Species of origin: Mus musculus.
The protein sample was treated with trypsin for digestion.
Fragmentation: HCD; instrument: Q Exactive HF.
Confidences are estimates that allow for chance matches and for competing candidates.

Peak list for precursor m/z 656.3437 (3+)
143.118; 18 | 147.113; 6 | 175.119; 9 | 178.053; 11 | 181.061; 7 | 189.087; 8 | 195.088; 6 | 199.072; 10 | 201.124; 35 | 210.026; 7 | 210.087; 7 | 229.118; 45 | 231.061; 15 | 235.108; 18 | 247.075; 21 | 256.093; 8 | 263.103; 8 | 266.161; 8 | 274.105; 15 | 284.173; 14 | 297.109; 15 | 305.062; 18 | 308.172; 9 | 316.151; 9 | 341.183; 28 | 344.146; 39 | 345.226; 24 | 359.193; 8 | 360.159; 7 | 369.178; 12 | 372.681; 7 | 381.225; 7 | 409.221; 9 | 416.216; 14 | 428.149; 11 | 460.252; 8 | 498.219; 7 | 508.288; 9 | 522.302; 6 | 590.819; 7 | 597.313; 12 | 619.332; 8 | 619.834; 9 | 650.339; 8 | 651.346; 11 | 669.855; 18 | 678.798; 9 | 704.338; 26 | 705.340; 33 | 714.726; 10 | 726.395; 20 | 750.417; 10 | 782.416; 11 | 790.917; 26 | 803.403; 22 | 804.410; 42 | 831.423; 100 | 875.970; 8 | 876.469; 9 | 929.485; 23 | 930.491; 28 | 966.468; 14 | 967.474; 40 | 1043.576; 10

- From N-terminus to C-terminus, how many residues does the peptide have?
  18 residues in total.

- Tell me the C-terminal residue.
  Arginine, i.e. R.

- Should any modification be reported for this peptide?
  No, there is none to report.

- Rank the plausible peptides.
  {"ESGIELTGHLVPHHDGLR": "firm"}

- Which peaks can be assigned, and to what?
  175.119 (y1), 345.226 (y3), 460.252 (y4), 597.313 (y5), 831.423 (y7), 416.216 (y7 2+), 930.491 (y8), 1043.576 (y9), 590.819 (y10 2+), 619.332 (y11 2+), 669.855 (y12 2+), 726.395 (y13 2+), 790.917 (y14 2+), 875.970 (y16 2+), 274.105 (b3), 199.072 (b2-H2O), 256.093 (b3-H2O), 369.178 (b4-H2O), 498.219 (b5-H2O), 189.087 (a2), 650.339 (precursor-H2O 3+), 308.172 (int GHL), 409.221 (int LTGH), 619.834 (y11 2+ isotope), 876.469 (y16 2+ isotope)

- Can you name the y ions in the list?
  y1, y3, y4, y5, y7, y8, y9, y10, y11, y12, y13, y14 and y16.

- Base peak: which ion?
  m/z 831.423 is assigned as y7, that is, the last 7 residues (PHHDGLR), charge 1+.